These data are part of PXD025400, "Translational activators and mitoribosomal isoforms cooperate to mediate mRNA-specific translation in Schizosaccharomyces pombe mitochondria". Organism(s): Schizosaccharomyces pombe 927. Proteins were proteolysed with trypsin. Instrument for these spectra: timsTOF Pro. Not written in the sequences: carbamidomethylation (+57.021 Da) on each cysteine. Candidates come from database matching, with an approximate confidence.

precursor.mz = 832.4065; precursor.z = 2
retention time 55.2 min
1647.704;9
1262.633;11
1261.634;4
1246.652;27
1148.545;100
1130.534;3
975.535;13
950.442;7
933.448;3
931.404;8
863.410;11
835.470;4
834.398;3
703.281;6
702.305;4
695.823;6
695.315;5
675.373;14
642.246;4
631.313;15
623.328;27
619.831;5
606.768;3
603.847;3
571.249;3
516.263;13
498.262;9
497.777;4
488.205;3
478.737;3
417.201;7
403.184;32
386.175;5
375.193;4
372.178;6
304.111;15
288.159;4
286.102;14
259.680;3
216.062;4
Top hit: SSEVLPTSSDTNLDAK
Confidence: 90%
Molecular formula: C68H114N18O30
Backbone bonds with an ion: 5 of 15
Organism: Schizosaccharomyces pombe
Measured neutral mass: 1662.798 Da
Stretches of unproven order: S1-E3, P6-T7, S9-K16
Peak assignments:
286.10	b(3)-H2O
304.11	b(3)
403.18	b(4)
498.26	b(5)-H2O
516.26	b(5)
631.31	y(12) 2+
863.41	y(8)
950.44	y(9)
1130.53	y(11)-H2O
1148.55	y(11)
1261.63	y(12)